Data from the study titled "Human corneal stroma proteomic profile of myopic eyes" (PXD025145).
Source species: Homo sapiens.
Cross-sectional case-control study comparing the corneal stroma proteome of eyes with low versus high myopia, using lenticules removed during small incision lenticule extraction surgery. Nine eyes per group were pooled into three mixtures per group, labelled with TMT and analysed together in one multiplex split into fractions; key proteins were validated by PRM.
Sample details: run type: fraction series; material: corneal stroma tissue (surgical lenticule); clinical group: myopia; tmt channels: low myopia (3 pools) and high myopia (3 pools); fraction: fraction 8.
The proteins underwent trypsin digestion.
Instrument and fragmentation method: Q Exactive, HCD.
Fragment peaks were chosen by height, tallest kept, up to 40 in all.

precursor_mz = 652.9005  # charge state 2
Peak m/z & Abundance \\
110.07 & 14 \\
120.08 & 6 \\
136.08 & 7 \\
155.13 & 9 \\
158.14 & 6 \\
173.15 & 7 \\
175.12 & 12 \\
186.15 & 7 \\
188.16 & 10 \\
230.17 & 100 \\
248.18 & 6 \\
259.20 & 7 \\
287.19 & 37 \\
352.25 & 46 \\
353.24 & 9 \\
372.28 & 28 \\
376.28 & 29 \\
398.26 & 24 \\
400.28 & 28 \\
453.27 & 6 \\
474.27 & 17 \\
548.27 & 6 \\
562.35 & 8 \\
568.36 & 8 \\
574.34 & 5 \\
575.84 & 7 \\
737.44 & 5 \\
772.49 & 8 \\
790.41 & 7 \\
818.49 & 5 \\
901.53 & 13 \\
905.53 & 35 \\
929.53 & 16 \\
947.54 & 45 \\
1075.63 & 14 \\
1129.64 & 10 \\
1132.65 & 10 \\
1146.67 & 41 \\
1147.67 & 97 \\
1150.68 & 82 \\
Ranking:
1. [+229.1629]-GLPAPIEK[+229.1629], carrying a sodium ion in place of a proton (+21.982 Da) at an undetermined site (90%)
Peak annotations:
230.17	cleaved tag
259.20	a1
287.19	b1
372.28	a2
376.28	y1
400.28	b2
453.27	y6(2+)
568.36	b4
737.44	y4
901.53	a7
905.53	y6
929.53	b7